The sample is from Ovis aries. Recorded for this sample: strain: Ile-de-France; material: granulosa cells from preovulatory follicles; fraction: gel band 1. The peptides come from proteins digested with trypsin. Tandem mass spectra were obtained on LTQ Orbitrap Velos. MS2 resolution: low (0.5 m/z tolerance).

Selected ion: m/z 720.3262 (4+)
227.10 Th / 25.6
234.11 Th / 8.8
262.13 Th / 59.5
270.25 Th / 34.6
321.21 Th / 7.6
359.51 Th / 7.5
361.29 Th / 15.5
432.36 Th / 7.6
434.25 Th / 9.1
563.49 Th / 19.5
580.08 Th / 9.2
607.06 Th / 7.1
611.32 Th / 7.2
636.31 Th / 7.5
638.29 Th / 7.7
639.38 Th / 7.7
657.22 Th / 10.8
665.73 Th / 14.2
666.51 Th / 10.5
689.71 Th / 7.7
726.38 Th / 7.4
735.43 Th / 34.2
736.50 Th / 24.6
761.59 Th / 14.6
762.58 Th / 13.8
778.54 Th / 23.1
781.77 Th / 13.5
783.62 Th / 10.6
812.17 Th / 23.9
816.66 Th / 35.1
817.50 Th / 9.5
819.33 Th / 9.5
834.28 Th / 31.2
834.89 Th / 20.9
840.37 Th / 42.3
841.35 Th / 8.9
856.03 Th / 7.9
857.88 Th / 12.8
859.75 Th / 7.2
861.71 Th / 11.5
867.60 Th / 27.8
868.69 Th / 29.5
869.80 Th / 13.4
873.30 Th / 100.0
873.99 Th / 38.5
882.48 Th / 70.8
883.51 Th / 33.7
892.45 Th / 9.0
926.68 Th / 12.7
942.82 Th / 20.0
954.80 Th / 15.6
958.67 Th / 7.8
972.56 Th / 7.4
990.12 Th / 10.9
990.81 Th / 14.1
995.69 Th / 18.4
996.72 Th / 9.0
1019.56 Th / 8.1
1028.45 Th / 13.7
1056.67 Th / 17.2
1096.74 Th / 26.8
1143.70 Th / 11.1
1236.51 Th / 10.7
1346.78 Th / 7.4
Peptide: TC(cam)VADESHAGC(cam)EKSLHTLFGDELC(pam)K, probability 75%
Neutral mass: 2877.276 Da
Fragment ions:
  321.21 y2+
  434.25 y3+
  563.49 y4+
  735.43 y6+
  882.48 y7+
  995.69 y8+
  1096.74 y9+
  1346.78 y11+
  781.77 y13++
  954.80 y16++
  816.66 y21+++
  840.37 y22+++
  873.30 y23+++
  262.13 b2+
  361.29 b3+
  432.36 b4+
  1028.45 b10+
  942.82 b17++
  234.11 a2+
  990.12 y17++ or b18-H2O++
  883.51 y7+ M+1
  996.72 y8+ M+1